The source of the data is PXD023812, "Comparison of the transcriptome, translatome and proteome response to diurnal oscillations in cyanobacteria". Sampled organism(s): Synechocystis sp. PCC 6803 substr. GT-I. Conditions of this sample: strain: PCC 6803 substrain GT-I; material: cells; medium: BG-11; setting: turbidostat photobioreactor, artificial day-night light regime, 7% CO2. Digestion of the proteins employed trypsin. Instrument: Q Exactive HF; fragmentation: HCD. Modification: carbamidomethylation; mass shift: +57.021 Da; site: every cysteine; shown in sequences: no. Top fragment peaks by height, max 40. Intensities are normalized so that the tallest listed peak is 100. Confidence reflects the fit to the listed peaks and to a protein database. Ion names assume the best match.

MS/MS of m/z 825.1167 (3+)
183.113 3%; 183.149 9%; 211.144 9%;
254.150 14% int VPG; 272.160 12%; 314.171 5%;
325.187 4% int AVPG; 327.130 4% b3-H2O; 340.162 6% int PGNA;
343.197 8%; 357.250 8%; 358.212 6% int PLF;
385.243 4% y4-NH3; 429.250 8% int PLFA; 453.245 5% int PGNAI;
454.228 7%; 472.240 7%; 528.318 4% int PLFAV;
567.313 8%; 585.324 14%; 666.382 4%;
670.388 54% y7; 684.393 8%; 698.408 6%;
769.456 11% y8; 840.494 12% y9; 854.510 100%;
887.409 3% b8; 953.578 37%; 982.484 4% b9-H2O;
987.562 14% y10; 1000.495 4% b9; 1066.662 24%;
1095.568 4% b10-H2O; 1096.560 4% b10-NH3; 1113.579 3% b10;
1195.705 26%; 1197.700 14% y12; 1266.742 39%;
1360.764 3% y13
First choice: ENTLTVNDLIYPLFAVPGNAIAK
ID confidence: 90%
Other possibilities: n/a
Modifications: none
Molecular formula: C114H181N27O34
Calculated monoisotopic mass: 2472.3264 Da
Mass error: +0.7 ppm
Cleavages seen: 8 of 22
From protein: Delta-aminolevulinic acid dehydratase (hemB, P77969)
Location: 22-44
Organism: Synechocystis sp.
Precursor neutral mass: 2472.328 Da
Order not shown by the fragments: E1-D8, P12-L13, P17-K23
Looks chimeric with: ISAIAELVPVLEAVAR/2 at m/z 825.99, with b3 = 272.160; b6 = 585.324; b7 = 698.408; y8 = 854.510; y9 = 953.578; y10 = 1066.662; y11 = 1195.705; y12 = 1266.742